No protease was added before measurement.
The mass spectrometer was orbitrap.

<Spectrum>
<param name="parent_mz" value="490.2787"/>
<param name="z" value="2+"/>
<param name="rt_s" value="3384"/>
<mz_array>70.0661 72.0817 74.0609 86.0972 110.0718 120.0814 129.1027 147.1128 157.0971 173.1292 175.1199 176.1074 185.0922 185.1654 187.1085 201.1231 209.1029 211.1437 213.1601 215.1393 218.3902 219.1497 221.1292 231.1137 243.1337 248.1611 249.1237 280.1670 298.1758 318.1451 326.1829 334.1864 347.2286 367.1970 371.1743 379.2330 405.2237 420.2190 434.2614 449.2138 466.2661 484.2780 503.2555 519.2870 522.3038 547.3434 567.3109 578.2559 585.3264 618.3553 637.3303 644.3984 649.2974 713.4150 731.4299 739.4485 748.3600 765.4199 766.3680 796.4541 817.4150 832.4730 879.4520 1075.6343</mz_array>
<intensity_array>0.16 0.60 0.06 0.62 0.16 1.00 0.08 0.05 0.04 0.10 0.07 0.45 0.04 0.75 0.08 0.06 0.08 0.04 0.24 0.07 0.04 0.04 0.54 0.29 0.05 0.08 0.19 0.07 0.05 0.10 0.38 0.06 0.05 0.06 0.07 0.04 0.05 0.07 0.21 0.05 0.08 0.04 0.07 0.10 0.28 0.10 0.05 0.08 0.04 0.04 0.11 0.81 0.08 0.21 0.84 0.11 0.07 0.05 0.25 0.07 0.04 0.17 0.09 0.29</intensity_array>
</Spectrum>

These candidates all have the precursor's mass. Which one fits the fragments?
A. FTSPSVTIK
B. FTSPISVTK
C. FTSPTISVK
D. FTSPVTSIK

B, sequence FTSPISVTK.

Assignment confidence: 0.99
Peaks accounted for: P immonium at 70.0661 | V immonium at 72.0817 | T immonium at 74.0609 | L/I immonium at 86.0972 | F immonium at 120.0814 | y1-H2O at 129.1027 | y1 at 147.1128 | int. SP-CO at 157.0971 | int. IS-CO at 173.1292 | int. SP at 185.0922 | int. SV at 187.1085 | int. IS at 201.1231 | int. PI at 211.1437 | a2 at 221.1292 | b2-H2O at 231.1137 | y2 at 248.1611 | b2 at 249.1237 | int. SPI-H2O at 280.1670 | int. SPI at 298.1758 | b3-H2O at 318.1451 | y3 at 347.2286 | y4 at 434.2614 | y5 at 547.3434 | y6 at 644.3984 | y7-H2O at 713.4150 | y7 at 731.4299 | y8 at 832.4730